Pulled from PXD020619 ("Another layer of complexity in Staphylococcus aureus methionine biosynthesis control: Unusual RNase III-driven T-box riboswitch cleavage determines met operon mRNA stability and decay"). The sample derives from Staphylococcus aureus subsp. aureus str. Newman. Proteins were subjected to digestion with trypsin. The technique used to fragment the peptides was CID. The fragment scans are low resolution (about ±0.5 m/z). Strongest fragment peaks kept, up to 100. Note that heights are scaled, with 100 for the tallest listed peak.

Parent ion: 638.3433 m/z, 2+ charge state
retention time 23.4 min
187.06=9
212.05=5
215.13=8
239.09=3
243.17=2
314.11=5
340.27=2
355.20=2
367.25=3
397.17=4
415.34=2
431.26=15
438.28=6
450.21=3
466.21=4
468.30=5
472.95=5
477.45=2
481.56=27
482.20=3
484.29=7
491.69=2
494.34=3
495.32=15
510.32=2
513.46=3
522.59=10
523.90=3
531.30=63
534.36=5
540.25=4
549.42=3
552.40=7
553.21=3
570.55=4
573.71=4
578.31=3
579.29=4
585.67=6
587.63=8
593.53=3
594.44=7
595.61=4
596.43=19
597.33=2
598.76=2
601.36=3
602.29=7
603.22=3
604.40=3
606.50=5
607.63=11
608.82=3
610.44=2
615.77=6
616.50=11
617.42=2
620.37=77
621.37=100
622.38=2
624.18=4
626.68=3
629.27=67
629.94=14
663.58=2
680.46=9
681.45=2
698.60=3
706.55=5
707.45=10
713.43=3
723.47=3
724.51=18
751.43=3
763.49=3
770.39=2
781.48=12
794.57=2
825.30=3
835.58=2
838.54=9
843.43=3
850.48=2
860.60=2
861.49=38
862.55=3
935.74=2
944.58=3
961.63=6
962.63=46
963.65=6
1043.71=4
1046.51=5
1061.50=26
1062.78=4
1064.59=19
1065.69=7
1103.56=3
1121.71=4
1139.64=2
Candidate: TLVTHQTGPEGK[+8.0142]
Probability: 99%
Alternatives: nothing close
Modifications: a heavy SILAC label on K12
Formula: C48[13C]6H90N14[15N]2O19
Monoisotopic mass: 1274.6710 Da
Precursor mass error: +0.8 ppm
Matched intensity: 51%
Bonds covered: 9 of 11
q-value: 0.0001
Source protein: Succinate--CoA ligase [ADP-forming] subunit beta (sucC, A6QGE5)
Location: 80-91
Protein's organism: Staphylococcus aureus
Neutral mass: 1274.672 Da
Explained peaks:
a_2 187.06
b_2 215.13
b_4 415.34
y_8^2 431.26
y_4 438.28
y_5 495.32
y_10-H2O^2 522.59
y_10^2 531.30
b_5-H2O 534.36
b_5 552.40
b_5 13C 553.21
y_6-H2O 578.31
y_6 596.43
y_6 13C 597.33
precursor-H2O^2 629.27
b_6 680.46
b_6 13C 681.45
y_7-NH3 707.45
y_7 724.51
b_7-H2O 763.49
b_7 781.48
b_8 838.54
y_8-H2O 843.43
y_8 861.49
y_8 13C 862.55
y_9-H2O 944.58
y_9 962.63
y_9 13C 963.65
b_10-H2O 1046.51
y_10 1061.50
b_10 1064.59
b_10 13C 1065.69
b_11-H2O 1103.56
b_11 1121.71